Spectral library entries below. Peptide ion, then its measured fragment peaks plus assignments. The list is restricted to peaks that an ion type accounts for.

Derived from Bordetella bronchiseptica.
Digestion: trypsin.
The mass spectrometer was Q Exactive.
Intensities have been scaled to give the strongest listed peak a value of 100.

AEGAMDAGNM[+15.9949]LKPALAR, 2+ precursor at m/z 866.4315
104.053,"7.0" <imm. M>
112.087,"7.5" <imm. R-NH3>
158.093,"8.9" <y1-NH3>
169.097,"7.1" <internal PA>
173.092,"8.8" <a2>
175.120,"33.6" <y1>
187.072,"8.8" <internal EG>
201.088,"18.5" <b2>
246.156,"14.5" <y2>
258.108,"36.0" <b3>
301.150,"20.6" <a4>
329.147,"18.8" <b4>
375.135,"7.7" <internal GAMD>
527.329,"100.0" <y5>
575.212,"10.4" <b6>
579.323,"12.9" <y11 2+>
655.422,"17.5" <y6>
768.507,"11.8" <y7>
1086.615,"10.9" <y10>
1157.635,"9.4" <y11>
Chance of being right: 99%